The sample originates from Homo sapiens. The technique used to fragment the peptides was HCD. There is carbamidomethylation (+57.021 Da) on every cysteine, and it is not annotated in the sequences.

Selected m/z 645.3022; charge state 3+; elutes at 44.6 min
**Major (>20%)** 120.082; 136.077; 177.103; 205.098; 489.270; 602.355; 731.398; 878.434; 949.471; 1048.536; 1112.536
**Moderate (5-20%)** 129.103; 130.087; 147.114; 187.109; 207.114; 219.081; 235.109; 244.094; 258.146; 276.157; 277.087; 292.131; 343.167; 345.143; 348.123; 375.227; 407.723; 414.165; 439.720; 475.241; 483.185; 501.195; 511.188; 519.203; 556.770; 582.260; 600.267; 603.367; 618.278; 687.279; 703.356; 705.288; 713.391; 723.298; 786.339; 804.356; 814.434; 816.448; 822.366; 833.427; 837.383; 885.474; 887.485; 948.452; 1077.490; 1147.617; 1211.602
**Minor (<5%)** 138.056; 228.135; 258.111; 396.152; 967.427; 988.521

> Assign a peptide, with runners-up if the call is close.
GFSSTDGAVYAM[Oxidation]EINVEK (confident)

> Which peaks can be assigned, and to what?
120.082 = imm. F | 129.103 = y1-18 | 130.087 = y1-17 | 136.077 = imm. Y | 147.114 = y1 | 177.103 = a2 | 205.098 = b2 | 207.114 = internal-FS-28 | 219.081 = internal-AM[Oxidation] | 228.135 = internal-IN | 235.109 = internal-FS | 244.094 = internal-DGA | 258.146 = y2-18 | 276.157 = y2 | 277.087 = internal-M[Oxidation]E | 292.131 = b3 | 345.143 = internal-TDGA | 348.123 = internal-AM[Oxidation]E | 375.227 = y3 | 407.723 = y7-64(2+) | 439.720 = y7(2+) | 475.241 = y8(2+) | 489.270 = y4 | 511.188 = internal-YAM[Oxidation]E | 556.770 = y9(2+) | 602.355 = y5 | 705.288 = b8-18 | 713.391 = y6-18 | 723.298 = b8 | 731.398 = y6 | 804.356 = b9-18 | 814.434 = y7-64 | 822.366 = b9 | 878.434 = y7 | 885.474 = y8-64 | 949.471 = y8 | 967.427 = b10-18 | 1048.536 = y9-64 | 1112.536 = y9 | 1211.602 = y10

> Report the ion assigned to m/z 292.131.
It is b3 at m/z 292.131: the first 3 residues (GFS), charge 1+.

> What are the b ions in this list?
b2, b3, b8 and b9.

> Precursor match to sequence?
The deviation from the calculated m/z of 645.2998 is +3.8 ppm.